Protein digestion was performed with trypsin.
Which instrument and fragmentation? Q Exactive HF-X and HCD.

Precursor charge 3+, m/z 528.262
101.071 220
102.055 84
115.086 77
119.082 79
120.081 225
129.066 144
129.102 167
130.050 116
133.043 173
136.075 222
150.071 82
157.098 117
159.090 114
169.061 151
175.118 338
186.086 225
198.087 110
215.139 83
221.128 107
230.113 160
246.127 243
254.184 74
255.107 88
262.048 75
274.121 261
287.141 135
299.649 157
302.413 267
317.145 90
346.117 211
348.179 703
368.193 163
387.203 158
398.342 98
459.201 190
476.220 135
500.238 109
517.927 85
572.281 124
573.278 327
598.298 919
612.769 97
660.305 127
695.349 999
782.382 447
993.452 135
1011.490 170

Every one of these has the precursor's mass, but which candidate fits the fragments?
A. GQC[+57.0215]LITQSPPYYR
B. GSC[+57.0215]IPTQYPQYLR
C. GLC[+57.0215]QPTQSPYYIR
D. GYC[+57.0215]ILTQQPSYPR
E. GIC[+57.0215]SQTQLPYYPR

Candidate A. Ion matches (b and y): 11 for A, 1 for B, 2 for C, 1 for D and 5 for E.

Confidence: 99%
Assignments:
imm(Q): 101.071
imm(C(cam)): 133.043
imm(Y): 136.075
b2-NH3: 169.061
y1: 175.118
b2: 186.086
IT internal: 215.139
TQ internal: 230.113
C[+57.0215]L-CO internal: 246.127
C[+57.0215]L internal: 274.121
y4++: 299.649
TQS internal: 317.145
b3: 346.117
y5++: 348.179
C[+57.0215]LI internal: 387.203
b4: 459.201
b5: 572.281
y4: 598.298
y5: 695.349
y6: 782.382
y8: 1011.490